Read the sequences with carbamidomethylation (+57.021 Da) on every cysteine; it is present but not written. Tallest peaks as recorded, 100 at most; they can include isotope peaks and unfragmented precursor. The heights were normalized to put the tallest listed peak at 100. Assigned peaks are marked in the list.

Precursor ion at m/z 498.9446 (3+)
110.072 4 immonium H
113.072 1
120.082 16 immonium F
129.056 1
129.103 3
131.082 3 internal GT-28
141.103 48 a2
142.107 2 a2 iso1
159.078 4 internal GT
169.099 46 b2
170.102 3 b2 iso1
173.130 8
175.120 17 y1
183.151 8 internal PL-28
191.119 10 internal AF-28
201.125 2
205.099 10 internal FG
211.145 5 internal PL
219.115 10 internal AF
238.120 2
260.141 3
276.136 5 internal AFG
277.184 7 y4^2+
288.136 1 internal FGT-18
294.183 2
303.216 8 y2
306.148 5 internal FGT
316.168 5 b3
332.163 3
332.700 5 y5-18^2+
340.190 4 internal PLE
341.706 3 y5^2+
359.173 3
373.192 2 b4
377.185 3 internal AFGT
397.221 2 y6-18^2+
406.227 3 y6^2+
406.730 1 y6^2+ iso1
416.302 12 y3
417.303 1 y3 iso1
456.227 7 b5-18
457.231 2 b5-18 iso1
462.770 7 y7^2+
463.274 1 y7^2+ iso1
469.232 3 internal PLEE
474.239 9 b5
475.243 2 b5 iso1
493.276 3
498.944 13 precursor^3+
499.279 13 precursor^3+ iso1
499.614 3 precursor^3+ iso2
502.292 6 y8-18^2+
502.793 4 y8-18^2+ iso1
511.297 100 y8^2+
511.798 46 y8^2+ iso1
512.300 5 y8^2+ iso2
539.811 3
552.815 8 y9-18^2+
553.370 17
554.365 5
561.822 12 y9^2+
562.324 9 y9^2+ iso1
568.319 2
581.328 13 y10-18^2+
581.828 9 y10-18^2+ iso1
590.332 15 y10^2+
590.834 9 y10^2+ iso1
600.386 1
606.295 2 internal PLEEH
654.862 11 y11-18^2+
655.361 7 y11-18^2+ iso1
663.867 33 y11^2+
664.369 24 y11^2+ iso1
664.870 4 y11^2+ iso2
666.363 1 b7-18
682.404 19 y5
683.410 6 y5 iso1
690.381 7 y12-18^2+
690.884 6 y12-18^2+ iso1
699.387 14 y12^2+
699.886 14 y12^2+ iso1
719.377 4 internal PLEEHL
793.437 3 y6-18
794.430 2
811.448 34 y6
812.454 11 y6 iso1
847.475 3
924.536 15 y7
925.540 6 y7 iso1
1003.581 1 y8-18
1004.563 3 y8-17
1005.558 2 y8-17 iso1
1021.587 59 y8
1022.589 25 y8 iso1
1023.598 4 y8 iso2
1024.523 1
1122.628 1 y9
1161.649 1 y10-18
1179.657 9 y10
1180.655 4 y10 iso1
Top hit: PAFGTPLEEHLKR
Confidence in the match: very strong
Modified residues: none
Calculated monoisotopic mass: 1493.7991 Da
Precursor mass error: +8.6 ppm
Share of listed intensity explained: 93%
Protein match: Rho GTPase-activating protein 17 (ARHGAP17, Q68EM7)
Position in protein: 248-260
Residues whose order the peaks leave open: none

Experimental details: Species of origin: Homo sapiens. The digest was prepared with trypsin. Ions fragmented via HCD.